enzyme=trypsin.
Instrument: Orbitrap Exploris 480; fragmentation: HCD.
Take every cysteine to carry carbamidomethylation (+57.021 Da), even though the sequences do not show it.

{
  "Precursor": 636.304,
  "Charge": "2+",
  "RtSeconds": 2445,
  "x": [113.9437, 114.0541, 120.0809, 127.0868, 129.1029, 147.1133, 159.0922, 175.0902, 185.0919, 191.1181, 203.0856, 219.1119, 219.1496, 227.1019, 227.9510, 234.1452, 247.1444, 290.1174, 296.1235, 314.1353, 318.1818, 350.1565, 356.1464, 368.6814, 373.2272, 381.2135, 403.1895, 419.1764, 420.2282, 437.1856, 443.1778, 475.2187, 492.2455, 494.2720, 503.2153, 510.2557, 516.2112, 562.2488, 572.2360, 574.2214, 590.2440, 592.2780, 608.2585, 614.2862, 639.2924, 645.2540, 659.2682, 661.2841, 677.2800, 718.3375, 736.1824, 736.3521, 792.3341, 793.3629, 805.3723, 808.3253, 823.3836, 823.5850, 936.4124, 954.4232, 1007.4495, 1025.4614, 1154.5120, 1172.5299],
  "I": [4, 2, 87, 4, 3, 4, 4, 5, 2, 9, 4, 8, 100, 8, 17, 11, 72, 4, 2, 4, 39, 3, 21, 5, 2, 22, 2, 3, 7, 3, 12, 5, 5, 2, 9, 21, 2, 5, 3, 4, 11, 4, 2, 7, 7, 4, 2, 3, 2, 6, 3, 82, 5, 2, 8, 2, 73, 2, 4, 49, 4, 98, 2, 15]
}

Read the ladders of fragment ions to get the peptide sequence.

Precursor (2+) at m/z 636.304: neutral mass 1270.593 Da.

Here is the y series, read from the C-terminus and starting from water plus a proton (19.018):
y1 147.1133: +128.0955 = K
y2 234.1452: +87.0319 = S
y3 381.2135: +147.0683 = F
y4 510.2557: +129.0422 = E
y5 639.2924: +129.0367 = E
y6 736.3521: +97.0597 = P
y7 823.3836: +87.0315 = S
y8 954.4232: +131.0396 = M
y9 1025.4614: +71.0382 = A
y10 1172.5299: +147.0685 = F
The gap from the last y ion to the whole peptide (MH+) is 99.07, which corresponds to V

Reading the b ions from the N-terminus, with a proton (1.007) as the start:
b2 247.1444: +246.1371 = a gap that may be F + V (this step gives no order)
b3 318.1818: +71.0374 = A

The peptide VFAMSPEEFSK is the match, with a theoretical mass of 1270.590 Da.

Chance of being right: 99%
Annotation: 120.08 imm. F, 129.10 y1-H2O, 147.11 y1, 175.09 AM-CO internal, 185.09 SP internal, 191.12 FA-CO internal, 203.09 AM internal, 219.11 FA internal, 219.15 a2, 227.10 PE internal, 234.15 y2, 247.14 b2, 290.12 AMS internal, 296.12 SPE-H2O internal, 314.14 SPE internal, 318.18 b3, 350.16 FAM internal, 356.15 PEE internal, 368.68 y6^2, 381.21 y3, 403.19 y7-H2O^2, 437.19 FAMS internal, 443.18 SPEE internal, 492.25 y4-H2O, 503.22 PEEF internal, 510.26 y4, 590.24 PEEFS internal, 639.29 y5, 718.34 y6-H2O, 736.35 y6, 805.37 y7-H2O, 823.38 y7, 936.41 y8-H2O, 954.42 y8, 1007.45 y9-H2O, 1025.46 y9, 1154.51 y10-H2O, 1172.53 y10